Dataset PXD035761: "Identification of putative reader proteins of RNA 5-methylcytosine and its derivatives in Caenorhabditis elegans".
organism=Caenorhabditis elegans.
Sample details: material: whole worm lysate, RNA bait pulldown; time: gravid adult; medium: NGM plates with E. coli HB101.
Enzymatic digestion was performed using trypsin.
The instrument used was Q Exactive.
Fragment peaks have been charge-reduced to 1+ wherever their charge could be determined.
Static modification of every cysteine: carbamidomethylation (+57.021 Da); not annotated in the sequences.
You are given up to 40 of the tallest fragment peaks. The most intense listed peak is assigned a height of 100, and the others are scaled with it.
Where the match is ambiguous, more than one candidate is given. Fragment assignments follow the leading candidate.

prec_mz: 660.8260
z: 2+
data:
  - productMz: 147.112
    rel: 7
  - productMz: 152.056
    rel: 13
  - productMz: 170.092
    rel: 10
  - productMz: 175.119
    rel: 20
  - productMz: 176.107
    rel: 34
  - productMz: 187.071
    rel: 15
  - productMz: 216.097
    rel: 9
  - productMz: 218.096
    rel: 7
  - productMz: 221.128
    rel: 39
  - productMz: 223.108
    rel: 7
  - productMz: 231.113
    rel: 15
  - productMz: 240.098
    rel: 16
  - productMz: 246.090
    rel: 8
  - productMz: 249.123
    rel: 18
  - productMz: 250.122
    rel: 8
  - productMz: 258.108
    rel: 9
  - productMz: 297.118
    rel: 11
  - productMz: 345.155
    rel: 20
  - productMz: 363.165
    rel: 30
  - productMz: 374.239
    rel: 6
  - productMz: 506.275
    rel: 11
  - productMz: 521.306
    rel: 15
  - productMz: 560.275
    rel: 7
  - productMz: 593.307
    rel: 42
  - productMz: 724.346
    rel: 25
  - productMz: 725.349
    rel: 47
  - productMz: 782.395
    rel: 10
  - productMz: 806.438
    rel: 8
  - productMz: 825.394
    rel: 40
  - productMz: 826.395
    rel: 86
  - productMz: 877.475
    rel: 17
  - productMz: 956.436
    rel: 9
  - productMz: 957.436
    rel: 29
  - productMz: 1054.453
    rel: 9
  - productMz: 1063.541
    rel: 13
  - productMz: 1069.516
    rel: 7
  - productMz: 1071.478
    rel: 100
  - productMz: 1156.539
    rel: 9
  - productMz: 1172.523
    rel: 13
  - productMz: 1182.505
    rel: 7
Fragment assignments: 147.112 [y1], 240.098 [b2-18], 258.108 [b2], 297.118 [b3-18], 374.239 [y3], 521.306 [y4], 806.438 [y7], 877.475 [y8], 1063.541 [y10]
Matches:
#1 EQGEADAVFNIK (90%)
Mods: none
Calculated monoisotopic mass: 1319.6357 Da
Share of listed intensity explained: 13%
Bonds covered: 6 of 11
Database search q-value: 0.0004
Protein's organism: Caenorhabditis elegans
Order taken from the database: E1-Q2, G3-E4, D6-V8, N10-I11